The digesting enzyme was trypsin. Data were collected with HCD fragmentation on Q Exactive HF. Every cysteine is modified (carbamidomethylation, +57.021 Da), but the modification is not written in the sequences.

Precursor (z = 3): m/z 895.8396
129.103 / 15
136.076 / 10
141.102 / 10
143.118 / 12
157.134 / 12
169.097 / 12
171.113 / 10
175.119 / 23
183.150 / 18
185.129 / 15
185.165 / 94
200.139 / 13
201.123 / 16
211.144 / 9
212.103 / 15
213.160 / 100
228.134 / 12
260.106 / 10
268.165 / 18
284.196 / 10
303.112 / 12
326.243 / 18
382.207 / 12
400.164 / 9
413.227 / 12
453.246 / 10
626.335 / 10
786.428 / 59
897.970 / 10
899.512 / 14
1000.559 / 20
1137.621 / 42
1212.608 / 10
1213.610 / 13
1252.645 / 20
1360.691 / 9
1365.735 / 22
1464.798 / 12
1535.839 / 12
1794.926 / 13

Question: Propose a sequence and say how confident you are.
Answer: LVLAGGPLGLMQAVLDHTIPYLHTR (almost certain)

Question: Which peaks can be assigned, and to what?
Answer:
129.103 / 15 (?)
136.076 / 10 (Imm-Y)
141.102 / 10 (?)
143.118 / 12 (internal-LG-CO)
157.134 / 12 (internal-LA-CO)
169.097 / 12 (?)
171.113 / 10 (internal-LG)
175.119 / 23 (y1)
183.150 / 18 (internal-PL-CO)
185.129 / 15 (internal-LA)
185.165 / 94 (a2)
200.139 / 13 (?)
201.123 / 16 (?)
211.144 / 9 (internal-PL)
212.103 / 15 (internal-GGP)
213.160 / 100 (b2)
228.134 / 12 (?)
260.106 / 10 (internal-MQ)
268.165 / 18 (internal-GPL)
284.196 / 10 (internal-VLA)
303.112 / 12 (?)
326.243 / 18 (b3)
382.207 / 12 (?)
400.164 / 9 (?)
413.227 / 12 (y3)
453.246 / 10 (?)
626.335 / 10 (?)
786.428 / 59 (y6)
897.970 / 10 (y15^2)
899.512 / 14 (y7)
1000.559 / 20 (y8)
1137.621 / 42 (y9)
1212.608 / 10 (?)
1213.610 / 13 (?)
1252.645 / 20 (y10)
1360.691 / 9 (?)
1365.735 / 22 (y11)
1464.798 / 12 (y12)
1535.839 / 12 (y13)
1794.926 / 13 (y15)